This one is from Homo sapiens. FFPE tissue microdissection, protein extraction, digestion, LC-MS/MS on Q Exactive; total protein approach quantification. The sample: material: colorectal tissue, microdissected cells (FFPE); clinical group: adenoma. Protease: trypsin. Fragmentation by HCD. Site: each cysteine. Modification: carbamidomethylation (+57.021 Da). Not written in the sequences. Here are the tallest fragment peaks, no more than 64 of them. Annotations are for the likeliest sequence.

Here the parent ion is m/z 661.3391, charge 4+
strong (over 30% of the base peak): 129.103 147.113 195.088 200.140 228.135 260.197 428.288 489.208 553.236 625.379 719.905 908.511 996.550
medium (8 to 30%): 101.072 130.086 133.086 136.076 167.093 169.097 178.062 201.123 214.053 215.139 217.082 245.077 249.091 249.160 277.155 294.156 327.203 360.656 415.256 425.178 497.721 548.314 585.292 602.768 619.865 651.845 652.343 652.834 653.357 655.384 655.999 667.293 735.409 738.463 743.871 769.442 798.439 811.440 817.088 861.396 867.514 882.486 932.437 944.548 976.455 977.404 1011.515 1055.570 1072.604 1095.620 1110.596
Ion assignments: Imm-Q (101.07), y1-H2O (129.10), y1-NH3 (130.09), y1 (147.11), a2 (167.09), b2 (195.09), int. GAV (228.14), y2 (260.20), b3 (294.16), b7++ (360.66), b8++ (425.18), y4 (428.29), b9++ (489.21), b10++ (553.24), b11++ (602.77), y12++ (619.87), y13++ (655.38), b12++ (667.29), y14++ (719.91), y15++ (769.44), b9 (977.40)
Interpretation: GHVSSHDEQQVEAGAVQLRADPAIK (prob. 99%)
Mods: none; Formula: C111H180N36O39; Theoretical neutral mass: 2641.3208 Da; Intensity explained: 42%; Backbone bonds with an ion: 12 of 24; Protein: A-kinase anchor protein 1, mitochondrial (AKAP1, Q92667); Location: 31-55; Neutral mass: 2641.327 Da